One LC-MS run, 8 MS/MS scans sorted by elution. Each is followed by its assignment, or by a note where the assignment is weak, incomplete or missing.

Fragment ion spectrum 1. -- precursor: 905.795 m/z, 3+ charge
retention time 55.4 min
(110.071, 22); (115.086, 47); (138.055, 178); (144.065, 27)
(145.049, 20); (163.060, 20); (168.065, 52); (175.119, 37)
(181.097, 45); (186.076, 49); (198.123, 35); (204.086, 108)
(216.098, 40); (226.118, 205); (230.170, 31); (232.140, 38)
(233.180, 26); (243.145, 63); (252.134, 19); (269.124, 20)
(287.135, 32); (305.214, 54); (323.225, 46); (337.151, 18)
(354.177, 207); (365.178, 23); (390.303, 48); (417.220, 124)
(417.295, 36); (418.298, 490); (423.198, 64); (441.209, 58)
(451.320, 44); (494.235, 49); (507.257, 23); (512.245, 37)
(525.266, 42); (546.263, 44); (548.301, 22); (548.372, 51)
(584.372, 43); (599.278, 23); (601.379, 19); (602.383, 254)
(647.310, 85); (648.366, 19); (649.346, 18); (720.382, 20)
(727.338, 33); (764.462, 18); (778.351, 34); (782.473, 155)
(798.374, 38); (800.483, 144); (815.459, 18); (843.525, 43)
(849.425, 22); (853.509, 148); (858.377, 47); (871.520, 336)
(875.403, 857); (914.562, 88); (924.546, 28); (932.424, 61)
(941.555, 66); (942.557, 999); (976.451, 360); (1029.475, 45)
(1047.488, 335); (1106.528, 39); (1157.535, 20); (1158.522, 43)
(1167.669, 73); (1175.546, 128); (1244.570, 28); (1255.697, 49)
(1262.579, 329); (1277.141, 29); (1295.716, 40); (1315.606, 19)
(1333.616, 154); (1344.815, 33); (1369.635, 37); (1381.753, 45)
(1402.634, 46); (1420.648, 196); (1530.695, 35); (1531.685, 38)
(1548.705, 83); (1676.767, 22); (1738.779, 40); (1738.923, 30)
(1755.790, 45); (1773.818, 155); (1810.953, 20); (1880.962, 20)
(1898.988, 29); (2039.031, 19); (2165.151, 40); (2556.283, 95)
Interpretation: (+304.21)-LPSPTAAPQQSASQATPMTQ(+0.98)GQGR, 0.98
Matched intensity: 78%; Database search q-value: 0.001
Peak labels: y1+ (175.119), internal PQ-CO (198.123), internal QS (216.098), internal PQ (226.118), y2+ (232.140), internal QSA-H2O (269.124), internal QSA (287.135), tag ion (305.214), internal PQQ (354.177), a1+ (390.303), y4+ (417.220), b1+ (418.298), internal PQQS (441.209), internal PQQSA (512.245), internal PSPTAA (525.266), y5+ (546.263), b3-H2O+ (584.372), internal PQQSAS (599.278), b3+ (602.383), y6+ (647.310), y7+ (778.351), b5-H2O+ (782.473), b5+ (800.483), a6+ (843.525), b6-H2O+ (853.509), y8-NH3+ (858.377), b6+ (871.520), y8+ (875.403), a7+ (914.562), b7-H2O+ (924.546), b7+ (942.557), y9+ (976.451), y10-H2O+ (1029.475), y10+ (1047.488), y11-H2O+ (1157.535), y11-NH3+ (1158.522), b9+ (1167.669), y11+ (1175.546), y12-H2O+ (1244.570), y12+ (1262.579), b10+ (1295.716), y13-H2O+ (1315.606), y13+ (1333.616), y14-H2O+ (1402.634), y14+ (1420.648), y15-H2O+ (1530.695), y15-NH3+ (1531.685), y15+ (1548.705), y16+ (1676.767), y17+ (1773.818)

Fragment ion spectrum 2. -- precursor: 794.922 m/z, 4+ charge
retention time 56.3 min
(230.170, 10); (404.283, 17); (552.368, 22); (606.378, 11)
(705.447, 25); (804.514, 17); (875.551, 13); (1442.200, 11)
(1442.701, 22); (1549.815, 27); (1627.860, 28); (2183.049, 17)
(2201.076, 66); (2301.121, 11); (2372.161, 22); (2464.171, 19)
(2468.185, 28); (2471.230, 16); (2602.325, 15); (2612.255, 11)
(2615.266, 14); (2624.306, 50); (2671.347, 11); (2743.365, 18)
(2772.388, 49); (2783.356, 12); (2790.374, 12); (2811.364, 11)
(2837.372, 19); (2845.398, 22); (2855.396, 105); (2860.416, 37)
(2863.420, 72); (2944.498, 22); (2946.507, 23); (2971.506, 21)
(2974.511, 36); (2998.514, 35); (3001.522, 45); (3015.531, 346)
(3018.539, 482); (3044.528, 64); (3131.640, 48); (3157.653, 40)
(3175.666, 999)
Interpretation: (+304.21)-VTTVVATPGQGPDRPQEVSYTDTK(+304.21) + a sodium ion in place of a proton (+21.982 Da) (site open), 0.40
Peak labels: b1+ (404.283), y2+ (552.368), b3+ (606.378), b4+ (705.447), b5+ (804.514), b6+ (875.551), b13+ (1549.815), y11+ (1627.860), y17-H2O+ (2183.049), y17+ (2201.076)

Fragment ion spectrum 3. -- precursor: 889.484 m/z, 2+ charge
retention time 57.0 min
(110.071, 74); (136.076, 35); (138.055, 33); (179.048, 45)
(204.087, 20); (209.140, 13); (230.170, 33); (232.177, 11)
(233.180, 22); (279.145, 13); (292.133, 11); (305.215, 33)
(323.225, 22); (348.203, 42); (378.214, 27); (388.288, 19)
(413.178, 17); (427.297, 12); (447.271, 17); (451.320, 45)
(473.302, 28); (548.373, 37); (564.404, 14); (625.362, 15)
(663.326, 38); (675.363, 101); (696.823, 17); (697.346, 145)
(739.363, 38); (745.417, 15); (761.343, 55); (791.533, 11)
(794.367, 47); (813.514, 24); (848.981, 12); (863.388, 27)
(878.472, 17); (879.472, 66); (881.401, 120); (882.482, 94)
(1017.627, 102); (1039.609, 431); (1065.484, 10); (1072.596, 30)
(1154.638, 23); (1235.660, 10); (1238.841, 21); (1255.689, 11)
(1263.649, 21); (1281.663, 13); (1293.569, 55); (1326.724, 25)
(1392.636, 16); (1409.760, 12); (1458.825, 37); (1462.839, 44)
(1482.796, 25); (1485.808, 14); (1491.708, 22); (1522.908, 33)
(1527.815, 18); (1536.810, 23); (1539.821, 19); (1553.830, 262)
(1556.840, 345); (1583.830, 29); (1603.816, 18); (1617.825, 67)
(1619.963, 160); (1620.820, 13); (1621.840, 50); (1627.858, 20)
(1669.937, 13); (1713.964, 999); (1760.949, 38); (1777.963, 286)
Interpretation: (+304.21)-M(+15.99)ATDPENIIK(+304.21) with a sodium ion in place of a proton (+21.982 Da); the site is not settled, 0.40
Peak labels: tag ion (305.215), y1+ (451.320), y2+ (564.404), b4-CH4SO+ (675.363), b4+ (739.363), y4+ (791.533), y6+ (1039.609), y7+ (1154.638), y8+ (1255.689), b9-CH4SO+ (1263.649), y9+ (1326.724), precursor+ (1777.963)

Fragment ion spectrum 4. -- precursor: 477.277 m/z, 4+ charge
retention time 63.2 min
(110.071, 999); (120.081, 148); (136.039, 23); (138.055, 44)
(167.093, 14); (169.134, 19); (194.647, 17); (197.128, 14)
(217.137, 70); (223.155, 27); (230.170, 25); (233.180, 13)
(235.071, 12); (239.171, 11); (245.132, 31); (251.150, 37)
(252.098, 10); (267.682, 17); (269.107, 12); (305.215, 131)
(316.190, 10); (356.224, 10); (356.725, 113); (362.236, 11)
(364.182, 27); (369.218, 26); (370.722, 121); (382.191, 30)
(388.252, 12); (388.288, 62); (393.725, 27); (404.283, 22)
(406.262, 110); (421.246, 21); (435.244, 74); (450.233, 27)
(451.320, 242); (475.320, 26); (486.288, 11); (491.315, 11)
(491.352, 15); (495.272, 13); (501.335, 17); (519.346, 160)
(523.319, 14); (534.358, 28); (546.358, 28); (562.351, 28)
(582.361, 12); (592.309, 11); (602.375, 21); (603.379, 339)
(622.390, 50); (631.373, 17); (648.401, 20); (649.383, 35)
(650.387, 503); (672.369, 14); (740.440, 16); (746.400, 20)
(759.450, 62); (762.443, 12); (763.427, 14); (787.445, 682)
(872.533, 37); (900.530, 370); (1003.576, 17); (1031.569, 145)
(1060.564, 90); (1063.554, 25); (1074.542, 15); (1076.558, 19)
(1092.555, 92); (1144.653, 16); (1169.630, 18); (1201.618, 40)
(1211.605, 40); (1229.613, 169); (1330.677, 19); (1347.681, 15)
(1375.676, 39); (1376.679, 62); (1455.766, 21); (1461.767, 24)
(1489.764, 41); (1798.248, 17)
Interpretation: (+304.21)-TIMHLMINNT(-18.01)K(+304.21), 0.90
Matched intensity: 64%; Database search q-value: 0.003
Peak labels: H immonium (110.071), internal IM-CO (217.137), internal HL-CO (223.155), internal IM (245.132), internal HL (251.150), y2++ (267.682), internal MH (269.107), tag ion (305.215), y3-NH3++ (316.190), internal IMH (382.191), b1+ (406.262), y1+ (451.320), a2+ (491.352), y6-NH3++ (495.272), b2-H2O+ (501.335), b2+ (519.346), y2+ (534.358), a3+ (622.390), y3-NH3+ (631.373), y3+ (648.401), b3+ (650.387), a4+ (759.450), y4+ (762.443), b4+ (787.445), a5+ (872.533), b5+ (900.530), a6+ (1003.576), b6+ (1031.569), b7+ (1144.653), b10+ (1455.766)

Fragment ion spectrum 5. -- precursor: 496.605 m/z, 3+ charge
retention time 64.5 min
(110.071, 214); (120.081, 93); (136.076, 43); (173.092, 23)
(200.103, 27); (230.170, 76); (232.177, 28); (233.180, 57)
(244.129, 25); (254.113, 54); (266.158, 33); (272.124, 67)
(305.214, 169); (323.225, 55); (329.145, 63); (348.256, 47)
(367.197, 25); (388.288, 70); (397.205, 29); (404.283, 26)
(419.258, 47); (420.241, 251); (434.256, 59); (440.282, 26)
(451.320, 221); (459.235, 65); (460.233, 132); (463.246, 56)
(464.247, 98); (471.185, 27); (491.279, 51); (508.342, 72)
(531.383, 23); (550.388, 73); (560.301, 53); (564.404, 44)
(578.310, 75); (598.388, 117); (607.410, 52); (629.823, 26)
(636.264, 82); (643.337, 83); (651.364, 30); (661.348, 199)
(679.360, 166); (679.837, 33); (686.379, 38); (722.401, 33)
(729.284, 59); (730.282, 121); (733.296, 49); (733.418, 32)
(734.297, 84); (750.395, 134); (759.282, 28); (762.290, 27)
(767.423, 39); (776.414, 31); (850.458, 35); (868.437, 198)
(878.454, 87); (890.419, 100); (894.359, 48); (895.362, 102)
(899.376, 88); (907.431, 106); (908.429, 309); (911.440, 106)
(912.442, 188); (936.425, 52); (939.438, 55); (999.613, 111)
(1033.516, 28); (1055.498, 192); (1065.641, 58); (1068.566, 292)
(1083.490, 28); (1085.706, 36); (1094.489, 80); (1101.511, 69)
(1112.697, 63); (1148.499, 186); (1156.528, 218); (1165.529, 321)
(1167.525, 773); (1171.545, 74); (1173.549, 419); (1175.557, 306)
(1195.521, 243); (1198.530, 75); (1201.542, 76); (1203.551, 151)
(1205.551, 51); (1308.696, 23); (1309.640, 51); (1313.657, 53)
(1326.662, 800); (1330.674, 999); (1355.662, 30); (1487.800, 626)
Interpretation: no confident match

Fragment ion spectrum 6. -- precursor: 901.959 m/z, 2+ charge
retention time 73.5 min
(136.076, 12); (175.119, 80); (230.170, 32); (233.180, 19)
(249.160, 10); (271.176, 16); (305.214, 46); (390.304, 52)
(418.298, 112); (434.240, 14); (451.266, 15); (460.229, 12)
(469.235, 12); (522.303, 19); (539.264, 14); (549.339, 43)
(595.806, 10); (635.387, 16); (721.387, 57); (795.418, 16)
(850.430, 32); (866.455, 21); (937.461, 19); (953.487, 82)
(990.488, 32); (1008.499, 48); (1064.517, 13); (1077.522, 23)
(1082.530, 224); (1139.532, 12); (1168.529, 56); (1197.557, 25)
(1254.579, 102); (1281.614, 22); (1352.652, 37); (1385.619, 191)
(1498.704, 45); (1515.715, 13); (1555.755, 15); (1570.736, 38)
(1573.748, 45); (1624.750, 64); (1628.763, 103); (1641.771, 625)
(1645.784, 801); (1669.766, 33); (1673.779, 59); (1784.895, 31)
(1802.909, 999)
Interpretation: (+304.21)-LMGDESAC(+57.02)IAYIR, 0.99
Matched intensity: 55%; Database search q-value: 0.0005
Peak labels: Y immonium (136.076), y1+ (175.119), y2-NH3+ (271.176), tag ion (305.214), a1+ (390.304), b1+ (418.298), y3-NH3+ (434.240), y3+ (451.266), y4+ (522.303), b2+ (549.339), y5+ (635.387), b4+ (721.387), y6+ (795.418), b5+ (850.430), y7+ (866.455), b6+ (937.461), y8+ (953.487), b7-H2O+ (990.488), b7+ (1008.499), y9-H2O+ (1064.517), y9+ (1082.530), b8+ (1168.529), y10+ (1197.557), y11+ (1254.579), b9+ (1281.614), b10+ (1352.652), y12+ (1385.619), b11+ (1515.715), precursor+ (1802.909)

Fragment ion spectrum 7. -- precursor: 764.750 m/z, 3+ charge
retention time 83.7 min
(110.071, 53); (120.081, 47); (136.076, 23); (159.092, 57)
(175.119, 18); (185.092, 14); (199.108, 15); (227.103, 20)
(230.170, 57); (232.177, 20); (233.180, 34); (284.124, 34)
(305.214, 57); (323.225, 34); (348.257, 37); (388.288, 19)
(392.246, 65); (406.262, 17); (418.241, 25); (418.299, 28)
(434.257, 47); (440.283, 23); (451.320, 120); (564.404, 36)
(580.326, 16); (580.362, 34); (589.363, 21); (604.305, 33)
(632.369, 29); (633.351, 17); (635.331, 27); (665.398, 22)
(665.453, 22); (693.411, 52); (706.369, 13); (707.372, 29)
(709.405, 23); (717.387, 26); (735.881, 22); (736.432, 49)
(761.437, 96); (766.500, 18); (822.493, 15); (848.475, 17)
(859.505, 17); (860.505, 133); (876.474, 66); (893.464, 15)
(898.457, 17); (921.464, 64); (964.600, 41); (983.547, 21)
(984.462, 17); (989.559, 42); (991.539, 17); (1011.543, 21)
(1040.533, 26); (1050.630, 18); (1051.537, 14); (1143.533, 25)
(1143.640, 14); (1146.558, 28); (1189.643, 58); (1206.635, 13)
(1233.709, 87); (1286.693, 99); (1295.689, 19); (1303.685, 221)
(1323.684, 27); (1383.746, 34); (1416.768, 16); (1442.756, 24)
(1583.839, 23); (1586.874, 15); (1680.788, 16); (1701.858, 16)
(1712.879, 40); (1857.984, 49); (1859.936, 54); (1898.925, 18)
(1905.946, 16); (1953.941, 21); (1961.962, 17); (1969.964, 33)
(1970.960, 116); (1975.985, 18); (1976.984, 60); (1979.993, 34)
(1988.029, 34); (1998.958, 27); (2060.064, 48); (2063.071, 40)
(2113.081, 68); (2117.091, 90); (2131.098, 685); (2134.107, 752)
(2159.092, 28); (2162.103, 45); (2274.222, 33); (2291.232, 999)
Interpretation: not identified

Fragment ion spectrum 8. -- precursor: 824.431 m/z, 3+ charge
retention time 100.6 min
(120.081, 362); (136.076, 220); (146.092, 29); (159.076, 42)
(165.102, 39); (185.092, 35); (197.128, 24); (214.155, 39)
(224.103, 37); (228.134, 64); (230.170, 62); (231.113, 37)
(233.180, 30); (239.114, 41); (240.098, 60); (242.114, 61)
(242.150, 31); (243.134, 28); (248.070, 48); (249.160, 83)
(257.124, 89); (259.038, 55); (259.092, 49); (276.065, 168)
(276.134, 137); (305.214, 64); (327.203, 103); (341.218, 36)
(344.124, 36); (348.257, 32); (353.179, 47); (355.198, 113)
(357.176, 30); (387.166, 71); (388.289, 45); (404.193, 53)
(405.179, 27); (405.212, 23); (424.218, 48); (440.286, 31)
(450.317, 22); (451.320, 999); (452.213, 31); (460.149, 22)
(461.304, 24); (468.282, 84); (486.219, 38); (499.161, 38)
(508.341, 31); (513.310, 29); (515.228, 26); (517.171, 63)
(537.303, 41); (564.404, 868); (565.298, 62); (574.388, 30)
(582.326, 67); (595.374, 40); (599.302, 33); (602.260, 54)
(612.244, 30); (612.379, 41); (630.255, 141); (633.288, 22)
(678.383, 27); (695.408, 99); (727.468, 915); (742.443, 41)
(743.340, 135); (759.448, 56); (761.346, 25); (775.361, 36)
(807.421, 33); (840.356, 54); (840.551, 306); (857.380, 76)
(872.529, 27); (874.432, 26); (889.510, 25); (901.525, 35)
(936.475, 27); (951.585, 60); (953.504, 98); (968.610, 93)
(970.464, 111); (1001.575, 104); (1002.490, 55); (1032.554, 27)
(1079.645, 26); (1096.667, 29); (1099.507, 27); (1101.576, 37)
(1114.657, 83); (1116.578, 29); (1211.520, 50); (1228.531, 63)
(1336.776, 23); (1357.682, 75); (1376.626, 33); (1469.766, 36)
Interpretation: DC(+57.02)PSGILNLEEFQQLYIK(+304.21), 0.99
Matched intensity: 72%; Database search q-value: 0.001
Peak labels: F immonium (120.081), Y immonium (136.076), internal PS (185.092), internal QL-CO (214.155), internal PSG-H2O (224.103), internal LN (228.134), internal PSG (242.114), internal QL (242.150), internal LE (243.134), a2+ (248.070), internal QQ (257.124), internal EE (259.092), b2+ (276.065), internal FQ (276.134), tag ion (305.214), internal ILN (341.218), internal PSGI (355.198), internal NLE (357.176), internal EFQ-H2O (387.166), internal FQQ (404.193), internal EFQ (405.179), internal QLY (405.212), y1+ (451.320), b4+ (460.149), internal PSGIL (468.282), internal NLEE (486.219), b5-H2O+ (499.161), b5+ (517.171), y2+ (564.404), internal PSGILN (582.326), a6+ (602.260), b6-H2O+ (612.244), b6+ (630.255), y8-NH3++ (678.383), y3+ (727.468), b7+ (743.340), b8-NH3+ (840.356), y4+ (840.551), b8+ (857.380), y5-NH3+ (951.585), y5+ (968.610), b9+ (970.464), y6-NH3+ (1079.645), y6+ (1096.667), b10+ (1099.507), b11-NH3+ (1211.520)

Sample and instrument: The material is from Rattus norvegicus. The sample: material: hippocampus; time: aged (70 weeks old at start); tmt mix: ethanol gavage and water gavage rats; fraction: 1. Protein digestion was performed with trypsin. Data were collected on Q Exactive HF.